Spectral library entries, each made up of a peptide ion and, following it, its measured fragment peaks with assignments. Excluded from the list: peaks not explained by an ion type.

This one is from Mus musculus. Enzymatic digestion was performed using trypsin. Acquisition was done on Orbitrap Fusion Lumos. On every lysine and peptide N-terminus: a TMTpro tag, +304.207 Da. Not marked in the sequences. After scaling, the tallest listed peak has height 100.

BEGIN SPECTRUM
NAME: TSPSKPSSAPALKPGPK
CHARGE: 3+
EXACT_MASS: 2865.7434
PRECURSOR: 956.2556
# mass/charge|rel_int (%)|Annotation
305.214|24|tag ion
378.267|4|a1
406.262|10|b1
451.320|6|y1
465.299|2|a2
475.286|3|b2-H2O
493.295|11|b2
530.364|2|y2-H2O
548.373|18|y2
605.395|12|y3
677.380|3|b4
681.899|2|b8-H2O 2+
702.448|100|y4
714.485|10|internal PALK
810.466|3|b11 2+
950.579|3|parent-NH3 3+
1081.688|6|a5
1091.671|2|b5-H2O
1109.682|9|b5
1134.749|11|y5
1247.832|3|y6
1380.799|8|b8
1415.923|13|y8
1423.836|8|a9
1433.827|2|b9-H2O
1451.837|11|b9
1733.009|2|b12
1758.068|2|y12
2137.310|3|a13
2165.317|10|b13
END SPECTRUM
Match probability: 99%

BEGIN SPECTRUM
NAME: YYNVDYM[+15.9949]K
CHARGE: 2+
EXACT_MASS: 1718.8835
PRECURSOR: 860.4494
# mass/charge|rel_int (%)|Annotation
305.214|93|tag ion
440.281|28|a1
451.320|63|y1
468.277|93|b1
534.355|45|y2-CH4SO
631.343|27|b2
697.420|71|y3-CH4SO
745.384|44|b3
812.445|40|y4-CH4SO
816.456|32|a4
844.449|47|b4
959.478|100|b5
1094.547|46|a6
1122.543|31|b6
1188.623|38|y7-CH4SO
END SPECTRUM
Match probability: 99%

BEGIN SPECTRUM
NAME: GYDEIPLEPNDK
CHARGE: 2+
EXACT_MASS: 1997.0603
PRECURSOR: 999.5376
# mass/charge|rel_int (%)|Annotation
305.214|24|tag ion
451.319|46|y1
640.327|53|b3
741.372|15|a4
769.369|100|b4
777.441|81|y4
854.459|23|a5
882.453|85|b5
1092.583|16|b7
1116.621|48|y7
1221.632|20|b8
END SPECTRUM
Match probability: 99%

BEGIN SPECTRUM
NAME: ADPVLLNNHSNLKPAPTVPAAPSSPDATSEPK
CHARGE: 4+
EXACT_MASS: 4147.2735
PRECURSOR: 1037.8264
# mass/charge|rel_int (%)|Annotation
169.096|6|internal PA
213.086|3|internal DP
240.133|5|internal PAA
254.113|3|internal PSS-H2O
272.124|3|internal PSS
284.122|3|internal PDA
305.213|11|tag ion
376.250|7|b1
385.170|5|internal PDAT
451.318|13|y1
466.264|5|internal PAPTV
491.276|39|b2
548.371|100|y2
565.802|4|y8-H2O 2+
601.247|4|internal PDATSE
618.326|3|y9 2+
639.856|4|b9 2+
659.401|8|y3-H2O
687.396|9|b4
740.399|3|b11 2+
747.469|4|internal SNLK
764.443|21|y4
796.934|4|b12 2+
800.482|8|b5
865.491|16|y5
886.845|4|b20 3+
913.563|6|b6
936.525|16|y6
1004.567|3|b13-NH3 2+
1141.639|6|b8
1148.607|28|y8
1235.639|5|y9
1322.665|3|y10
1419.720|30|y11
1658.850|8|y14
2025.163|32|b13
2193.252|22|b15
2373.352|7|b17-H2O
2391.359|10|b17
2462.414|4|a18
2472.412|10|b18-H2O
2490.422|25|b18
2729.552|8|b21
END SPECTRUM
Match probability: 99%

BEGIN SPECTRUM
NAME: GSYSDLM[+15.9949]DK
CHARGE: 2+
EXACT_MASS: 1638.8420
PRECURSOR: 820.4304
# mass/charge|rel_int (%)|Annotation
136.076|7|immonium Y
305.214|61|tag ion
362.236|20|b1
449.267|23|b2
451.320|100|y1
566.346|29|y2
584.336|21|a3
612.331|20|b3
649.385|19|y3-CH4SO
699.363|17|b4
762.467|35|y4-CH4SO
814.391|91|b5
899.481|19|a6
927.473|36|b6
964.525|20|y6-CH4SO
1010.522|15|y6-H2O
1125.541|39|b8-CH4SO
1189.540|18|b8
END SPECTRUM
Match probability: 99%